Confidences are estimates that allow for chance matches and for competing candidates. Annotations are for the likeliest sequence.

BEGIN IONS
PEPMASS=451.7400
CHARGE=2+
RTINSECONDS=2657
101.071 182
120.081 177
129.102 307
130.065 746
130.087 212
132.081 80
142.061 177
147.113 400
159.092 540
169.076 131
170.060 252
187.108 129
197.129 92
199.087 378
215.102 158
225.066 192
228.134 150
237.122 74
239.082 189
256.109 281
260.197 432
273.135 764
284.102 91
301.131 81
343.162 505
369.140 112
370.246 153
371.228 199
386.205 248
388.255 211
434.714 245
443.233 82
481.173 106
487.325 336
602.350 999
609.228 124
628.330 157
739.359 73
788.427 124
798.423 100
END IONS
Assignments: 101.071 immonium Q; 129.102 y1-H2O; 130.087 y1-NH3; 147.113 y1; 159.092 immonium W; 187.108 int DV-CO; 215.102 int DV; 228.134 int VQ; 260.197 y2; 273.135 a2; 284.102 b2-NH3; 301.131 b2; 343.162 int DVQ; 370.246 y3-H2O; 371.228 y3-NH3; 386.205 y6-NH3^2; 388.255 y3; 487.325 y4; 602.350 y5; 788.427 y6
Putative IDs:
  NWDVQIK (confidence 0.99)
Mods: none
Elemental formula: C41H63N11O12
Theoretical neutral mass: 901.4658 Da
Matched intensity: 62%
Bond coverage: 6 of 6
Observed mass: 901.465 Da
Stretches of unproven order: none

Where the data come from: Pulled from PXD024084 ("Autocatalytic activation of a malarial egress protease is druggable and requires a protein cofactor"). Taxonomy: Plasmodium falciparum 3D7. Sample conditions: material: schizonts (in human erythrocytes); extract: anti-HA immunoprecipitate, SDS-PAGE gel band; fraction: gel band B. Digestion protease: trypsin. Note that the data were acquired on Orbitrap Fusion Lumos with HCD fragmentation.